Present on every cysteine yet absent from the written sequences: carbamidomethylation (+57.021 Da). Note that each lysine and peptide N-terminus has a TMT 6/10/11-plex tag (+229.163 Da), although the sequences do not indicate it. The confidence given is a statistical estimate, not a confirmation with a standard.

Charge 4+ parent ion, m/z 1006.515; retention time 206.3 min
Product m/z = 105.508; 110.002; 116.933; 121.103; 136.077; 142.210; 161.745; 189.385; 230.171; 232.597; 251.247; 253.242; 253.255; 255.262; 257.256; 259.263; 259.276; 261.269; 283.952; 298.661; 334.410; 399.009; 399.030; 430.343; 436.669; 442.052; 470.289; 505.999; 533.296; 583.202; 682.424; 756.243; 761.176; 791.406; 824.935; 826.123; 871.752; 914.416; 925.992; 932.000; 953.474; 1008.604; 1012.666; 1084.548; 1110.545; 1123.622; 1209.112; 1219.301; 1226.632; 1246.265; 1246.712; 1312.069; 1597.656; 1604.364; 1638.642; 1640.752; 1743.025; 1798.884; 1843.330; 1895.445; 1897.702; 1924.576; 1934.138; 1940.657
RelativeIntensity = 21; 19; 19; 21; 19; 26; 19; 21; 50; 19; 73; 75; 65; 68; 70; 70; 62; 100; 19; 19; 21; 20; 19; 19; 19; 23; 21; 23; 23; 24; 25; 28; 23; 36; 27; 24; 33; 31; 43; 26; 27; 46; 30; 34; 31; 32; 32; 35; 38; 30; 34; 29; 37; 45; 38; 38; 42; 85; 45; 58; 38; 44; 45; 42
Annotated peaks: y6+ (1008.604), y7+ (1123.622), b10++ (791.406), b13++ (925.992), Imm-Y (136.077), whole tag (230.171)
Proposed peptide: SELGGKFEDCVVALMMPWDEFDAYELKR, 60%
Precursor neutral mass: 4022.031 Da

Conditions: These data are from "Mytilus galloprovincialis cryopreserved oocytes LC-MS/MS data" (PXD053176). Organism: Mytilus galloprovincialis. Recorded for this sample: material: oocytes; multiplexed conditions: seawater control, DMSO 1.5 M, ethylene glycol 1.5 M, each cryoprotectant with flash freezing or monitored slow freezing; fraction: 6. Digestion of the proteins employed trypsin. Note that the instrument was LTQ Orbitrap Elite.